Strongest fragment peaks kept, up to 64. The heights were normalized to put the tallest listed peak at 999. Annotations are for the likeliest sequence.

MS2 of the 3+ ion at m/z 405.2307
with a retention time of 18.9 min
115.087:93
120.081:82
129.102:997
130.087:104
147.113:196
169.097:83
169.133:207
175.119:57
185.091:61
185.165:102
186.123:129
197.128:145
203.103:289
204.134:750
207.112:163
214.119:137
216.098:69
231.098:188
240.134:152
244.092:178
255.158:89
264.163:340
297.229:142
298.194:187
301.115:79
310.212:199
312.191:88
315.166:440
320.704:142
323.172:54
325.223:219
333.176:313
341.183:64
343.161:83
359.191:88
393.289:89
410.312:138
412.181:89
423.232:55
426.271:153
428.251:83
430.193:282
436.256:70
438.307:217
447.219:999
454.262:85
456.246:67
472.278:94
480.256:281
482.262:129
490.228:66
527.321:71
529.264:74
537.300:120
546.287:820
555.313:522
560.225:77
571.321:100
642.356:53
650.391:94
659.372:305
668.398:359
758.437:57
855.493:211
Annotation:
m/z 129.10: y1-H2O
m/z 130.09: y1-NH3
m/z 147.11: y1
m/z 169.13: int(PV-CO)
m/z 186.12: y2-H2O
m/z 197.13: int(PV)
m/z 203.10: a2
m/z 204.13: y2
m/z 214.12: int(VN)
m/z 216.10: int(NE-CO)
m/z 231.10: b2
m/z 244.09: int(NE)
m/z 301.12: int(NEG)
m/z 310.21: int(PVL)
m/z 315.17: y3-H2O
m/z 325.22: int(KPV)
m/z 333.18: y3
m/z 341.18: b3-H2O
m/z 343.16: int(VNE)
m/z 359.19: b3
m/z 426.27: int(VLVN)
m/z 428.25: y8²⁺
m/z 430.19: y4-NH3
m/z 438.31: int(KPVL)
m/z 447.22: y4
m/z 454.26: int(EKPV)
m/z 456.25: b4
m/z 527.32: a5
m/z 529.26: y5-NH3
m/z 537.30: b5-H2O
m/z 546.29: y5
m/z 555.31: b5
m/z 650.39: b6-H2O
m/z 659.37: y6
m/z 668.40: b6
m/z 758.44: y7
m/z 855.49: y8
Rank 1: TEKPVLVNEGK
Probability correct: 99%
Also possible: n/a
Chemical formula: C53H92N14O18 | Error: -0.9 ppm | Share of listed intensity explained: 75% | Bond coverage: 9 of 10

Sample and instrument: Experimental condition: run type: standard. Method used for fragmentation: HCD. No biological sample was used; the peptides were synthesised.